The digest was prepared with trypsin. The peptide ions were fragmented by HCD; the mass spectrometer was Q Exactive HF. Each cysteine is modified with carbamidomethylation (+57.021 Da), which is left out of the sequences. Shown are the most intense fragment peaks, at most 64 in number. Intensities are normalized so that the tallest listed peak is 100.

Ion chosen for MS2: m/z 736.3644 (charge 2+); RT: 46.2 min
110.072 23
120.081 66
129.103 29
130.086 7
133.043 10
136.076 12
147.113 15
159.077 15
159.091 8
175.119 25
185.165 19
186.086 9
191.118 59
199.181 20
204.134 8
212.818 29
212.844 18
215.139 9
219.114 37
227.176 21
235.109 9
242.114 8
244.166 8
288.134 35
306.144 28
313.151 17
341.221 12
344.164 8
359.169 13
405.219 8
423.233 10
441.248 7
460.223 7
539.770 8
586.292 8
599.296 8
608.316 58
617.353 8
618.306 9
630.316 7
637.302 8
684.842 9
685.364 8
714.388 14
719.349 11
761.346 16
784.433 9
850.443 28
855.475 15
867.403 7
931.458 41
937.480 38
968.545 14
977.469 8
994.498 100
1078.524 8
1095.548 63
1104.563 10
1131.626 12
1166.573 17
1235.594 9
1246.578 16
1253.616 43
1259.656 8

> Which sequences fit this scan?
AFSATGSLEGQTFR - confident, 99%

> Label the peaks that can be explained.
175.119 is y(1)+; 423.233 is y(3)+; 608.316 is y(5)+; 850.443 is y(7)+; 937.480 is y(8)+; 994.498 is y(9)+; 1095.548 is y(10)+; 1166.573 is y(11)+; 1253.616 is y(12)+; 219.114 is b(2)+; 306.144 is b(3)+; 719.349 is y(6)-H2O+; 977.469 is y(9)-NH3+; 1078.524 is y(10)-NH3+; 539.770 is y(10)-NH3++; 1235.594 is y(12)-H2O+; 618.306 is y(12)-H2O++; 288.134 is b(3)-H2O+; 359.169 is b(4)-H2O+; 460.223 is b(5)-H2O+; 191.118 is a(2)+; 159.077 is int. SA; 186.086 is int. GQ; 235.109 is int. FS; 120.081 is immonium F

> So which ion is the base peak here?
That's y(9)+ at m/z 994.498, in other words the last 9 residues (GSLEGQTFR), charge 1+.

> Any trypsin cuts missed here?
Count: 0.

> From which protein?
Cathepsin L.1 isoform X1 (ctsl.1, A0A8M2B577), residues 144 to 157.